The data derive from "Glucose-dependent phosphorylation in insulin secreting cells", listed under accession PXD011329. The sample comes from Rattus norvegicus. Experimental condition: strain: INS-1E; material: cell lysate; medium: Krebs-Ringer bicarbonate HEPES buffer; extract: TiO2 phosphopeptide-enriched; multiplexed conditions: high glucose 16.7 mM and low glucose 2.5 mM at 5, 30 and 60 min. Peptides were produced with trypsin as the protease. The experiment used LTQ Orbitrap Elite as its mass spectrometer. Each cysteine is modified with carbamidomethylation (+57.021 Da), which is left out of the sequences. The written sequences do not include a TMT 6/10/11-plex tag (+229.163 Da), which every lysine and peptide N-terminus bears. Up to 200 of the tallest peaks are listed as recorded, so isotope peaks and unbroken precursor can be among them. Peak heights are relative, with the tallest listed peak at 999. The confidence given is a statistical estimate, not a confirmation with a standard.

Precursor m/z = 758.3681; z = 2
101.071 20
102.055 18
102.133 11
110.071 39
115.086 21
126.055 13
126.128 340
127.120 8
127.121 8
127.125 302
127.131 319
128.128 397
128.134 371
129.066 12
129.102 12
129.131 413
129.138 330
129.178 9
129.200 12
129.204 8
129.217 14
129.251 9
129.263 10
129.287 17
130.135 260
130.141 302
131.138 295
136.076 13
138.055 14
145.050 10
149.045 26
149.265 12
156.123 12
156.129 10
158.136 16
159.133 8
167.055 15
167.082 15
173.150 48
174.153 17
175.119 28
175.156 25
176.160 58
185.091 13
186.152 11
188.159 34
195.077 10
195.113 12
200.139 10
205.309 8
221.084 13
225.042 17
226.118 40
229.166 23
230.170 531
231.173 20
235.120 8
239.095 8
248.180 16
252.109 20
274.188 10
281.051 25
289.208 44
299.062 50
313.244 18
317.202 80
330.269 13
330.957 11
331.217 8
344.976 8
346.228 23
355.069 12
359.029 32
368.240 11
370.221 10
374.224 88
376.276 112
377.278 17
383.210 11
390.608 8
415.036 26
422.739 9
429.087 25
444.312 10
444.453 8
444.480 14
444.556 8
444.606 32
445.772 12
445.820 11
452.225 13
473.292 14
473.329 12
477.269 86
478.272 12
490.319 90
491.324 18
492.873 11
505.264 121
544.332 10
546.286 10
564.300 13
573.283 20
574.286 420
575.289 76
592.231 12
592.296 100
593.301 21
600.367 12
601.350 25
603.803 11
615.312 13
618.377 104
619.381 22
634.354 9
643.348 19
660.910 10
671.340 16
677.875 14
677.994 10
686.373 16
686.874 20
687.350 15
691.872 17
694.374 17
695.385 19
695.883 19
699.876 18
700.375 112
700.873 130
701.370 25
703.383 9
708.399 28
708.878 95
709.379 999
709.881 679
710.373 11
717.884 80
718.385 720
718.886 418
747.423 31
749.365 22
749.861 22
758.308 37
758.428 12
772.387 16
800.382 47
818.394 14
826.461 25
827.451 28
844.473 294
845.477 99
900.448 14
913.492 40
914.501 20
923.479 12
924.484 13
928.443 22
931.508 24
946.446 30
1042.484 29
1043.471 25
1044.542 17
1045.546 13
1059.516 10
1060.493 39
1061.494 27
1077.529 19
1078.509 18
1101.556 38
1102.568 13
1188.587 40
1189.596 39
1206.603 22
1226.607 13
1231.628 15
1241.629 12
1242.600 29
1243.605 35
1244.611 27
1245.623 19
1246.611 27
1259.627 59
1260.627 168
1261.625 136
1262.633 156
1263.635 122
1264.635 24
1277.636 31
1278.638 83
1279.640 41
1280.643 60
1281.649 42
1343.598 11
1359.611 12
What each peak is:
* 376.276 = y1
* 490.319 = y2
* 618.377 = y3
* 747.423 = y4
* 844.473 = y5
* 422.739 = y5 2+
* 317.202 = b1
* 374.224 = b2
* 505.264 = b3
* 473.292 = y2-NH3
* 600.367 = y3-H2O
* 601.350 = y3-NH3
* 826.461 = y5-H2O
* 827.451 = y5-NH3
* 913.492 = y6-H3PO4
* 1044.542 = y7-H3PO4
* 1101.556 = y8-H3PO4
* 574.286 = b4-H3PO4
* 671.340 = b5-H3PO4
* 800.382 = b6-H3PO4
* 928.443 = b7-H3PO4
* 1042.484 = b8-H3PO4
* 289.208 = a1
* 346.228 = a2
* 477.269 = a3
* 709.379 = parent-H3PO4 2+
* 749.365 = parent-H2O 2+
* 749.861 = parent-NH3 2+
* 101.071 = Q immonium
* 102.055 = E immonium
* 230.170 = intact tag
* 126.128 = tag reporter
* 127.120 = tag reporter
* 127.121 = tag reporter
* 127.125 = tag reporter
* 127.131 = tag reporter
* 128.128 = tag reporter
* 128.134 = tag reporter
* 129.131 = tag reporter
* 129.138 = tag reporter
* 130.135 = tag reporter
* 130.141 = tag reporter
* 131.138 = tag reporter
* 231.173 = intact tag M+1
* 377.278 = y1 M+1
* 478.272 = a3 M+1
* 491.324 = y2 M+1
* 575.289 = b4-H3PO4 M+1
* 619.381 = y3 M+1
* 709.881 = parent-H3PO4 2+ M+1
* 845.477 = y5 M+1
* 914.501 = y6-H3PO4 M+1
* 1045.546 = y7-H3PO4 M+1
* 1102.568 = y8-H3PO4 M+1
Putative peptide: SGMS(+79.97)PEQNK
Probability correct: 99%
PTMs: phosphorylation on S4
Elemental formula: C54[13C]8H105N14[15N]2O23PS
Monoisotopic mass: 1514.7206 Da
Explained intensity: 62%
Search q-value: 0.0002
Neutral mass: 1514.722 Da